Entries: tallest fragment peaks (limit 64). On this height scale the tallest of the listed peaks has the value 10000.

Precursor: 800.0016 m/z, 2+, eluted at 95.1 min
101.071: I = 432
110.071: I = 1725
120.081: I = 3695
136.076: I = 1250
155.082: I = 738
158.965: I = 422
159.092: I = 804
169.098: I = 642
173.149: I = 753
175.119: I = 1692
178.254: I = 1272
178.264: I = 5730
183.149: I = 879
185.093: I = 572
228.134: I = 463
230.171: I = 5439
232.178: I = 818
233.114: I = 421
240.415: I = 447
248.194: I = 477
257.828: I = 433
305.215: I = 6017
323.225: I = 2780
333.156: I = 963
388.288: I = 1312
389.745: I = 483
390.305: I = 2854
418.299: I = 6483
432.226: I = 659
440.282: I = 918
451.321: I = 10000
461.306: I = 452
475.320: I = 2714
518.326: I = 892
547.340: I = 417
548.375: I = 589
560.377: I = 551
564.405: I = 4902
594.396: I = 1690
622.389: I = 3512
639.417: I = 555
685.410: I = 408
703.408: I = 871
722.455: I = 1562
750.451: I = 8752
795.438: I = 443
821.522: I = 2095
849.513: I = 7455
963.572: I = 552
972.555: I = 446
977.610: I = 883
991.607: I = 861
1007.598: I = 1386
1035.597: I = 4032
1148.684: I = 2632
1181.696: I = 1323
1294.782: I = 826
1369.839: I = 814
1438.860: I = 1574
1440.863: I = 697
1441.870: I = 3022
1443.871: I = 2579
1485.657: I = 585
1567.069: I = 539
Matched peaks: 451.321 y1, 564.405 y2, 977.610 y5, 1181.696 y7, 418.299 b1, 475.320 b2, 622.389 b3, 750.451 b4, 849.513 b5, 1035.597 b6, 1148.684 b7, 390.305 a1, 594.396 a3, 722.455 a4, 821.522 a5, 1007.598 a6, 228.134 internal-QV, 333.156 internal-GFQ, 432.226 internal-GFQV, 101.071 Q immonium, 120.081 F immonium, 159.092 W immonium, 305.215 tag ion
Sequence: (+304.21)-LGFQVWLK(+304.21)
Est. probability: 99%
Modified residues: a TMTpro tag on the N-terminus and a TMTpro tag on K8
Molecular formula: C66[13C]14H125N13[15N]4O16
Bond coverage: 7 of 7
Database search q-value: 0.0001
Organism: Mus musculus
Residues whose order the peaks leave open: none

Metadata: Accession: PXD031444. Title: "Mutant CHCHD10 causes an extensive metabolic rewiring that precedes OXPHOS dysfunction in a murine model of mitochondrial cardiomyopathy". The sample comes from Mus musculus. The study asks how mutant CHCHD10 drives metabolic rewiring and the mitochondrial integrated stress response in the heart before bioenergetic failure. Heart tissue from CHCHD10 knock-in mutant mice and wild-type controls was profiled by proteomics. Recorded for this sample: material: heart. The peptides result from digestion with trypsin. Tandem mass spectra were obtained on Orbitrap Fusion Lumos by means of HCD fragmentation.